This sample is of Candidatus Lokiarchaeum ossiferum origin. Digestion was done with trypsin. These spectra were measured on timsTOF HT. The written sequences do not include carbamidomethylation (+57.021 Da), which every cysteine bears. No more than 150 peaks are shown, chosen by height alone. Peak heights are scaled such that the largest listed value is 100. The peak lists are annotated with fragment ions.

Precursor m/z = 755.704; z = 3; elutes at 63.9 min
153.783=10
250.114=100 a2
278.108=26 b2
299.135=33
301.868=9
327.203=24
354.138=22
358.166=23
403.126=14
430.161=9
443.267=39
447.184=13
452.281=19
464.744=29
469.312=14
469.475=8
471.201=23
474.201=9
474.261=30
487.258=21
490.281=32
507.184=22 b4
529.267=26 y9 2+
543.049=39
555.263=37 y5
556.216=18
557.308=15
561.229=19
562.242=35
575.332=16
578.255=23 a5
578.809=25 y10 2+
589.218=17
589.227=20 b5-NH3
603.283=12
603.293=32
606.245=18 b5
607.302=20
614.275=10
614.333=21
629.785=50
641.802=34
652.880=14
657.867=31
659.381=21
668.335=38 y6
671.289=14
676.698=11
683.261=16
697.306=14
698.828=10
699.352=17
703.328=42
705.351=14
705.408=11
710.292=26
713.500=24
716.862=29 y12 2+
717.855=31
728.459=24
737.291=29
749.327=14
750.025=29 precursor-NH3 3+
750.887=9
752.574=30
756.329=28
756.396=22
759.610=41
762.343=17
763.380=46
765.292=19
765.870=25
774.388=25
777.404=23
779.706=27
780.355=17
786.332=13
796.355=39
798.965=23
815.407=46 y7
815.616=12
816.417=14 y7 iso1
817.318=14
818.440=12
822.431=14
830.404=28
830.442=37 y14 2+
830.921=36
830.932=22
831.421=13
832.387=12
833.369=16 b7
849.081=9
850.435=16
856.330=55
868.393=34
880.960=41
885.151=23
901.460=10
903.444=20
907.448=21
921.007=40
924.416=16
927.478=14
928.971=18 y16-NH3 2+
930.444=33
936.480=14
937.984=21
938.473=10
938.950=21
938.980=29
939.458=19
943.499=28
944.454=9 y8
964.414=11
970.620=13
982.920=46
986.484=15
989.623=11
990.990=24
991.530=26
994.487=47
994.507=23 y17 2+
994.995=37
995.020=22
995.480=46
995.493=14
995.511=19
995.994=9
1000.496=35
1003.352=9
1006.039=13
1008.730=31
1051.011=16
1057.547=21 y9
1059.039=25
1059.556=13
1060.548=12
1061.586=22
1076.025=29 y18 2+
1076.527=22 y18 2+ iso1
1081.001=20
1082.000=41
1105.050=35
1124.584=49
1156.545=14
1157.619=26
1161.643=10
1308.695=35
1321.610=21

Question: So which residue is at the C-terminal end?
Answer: Arginine, R.

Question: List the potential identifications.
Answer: NYNDVLNFEVIEFIHEGGR (confident)

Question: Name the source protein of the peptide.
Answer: Large ribosomal subunit protein uL2 (rpl2, A0ABY6HRV1), residues 34 to 52.

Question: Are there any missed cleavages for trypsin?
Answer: Missed sites: 0.

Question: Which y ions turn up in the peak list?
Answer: y5, y6, y7, y8, y9, y10, y12, y14, y17 and y18.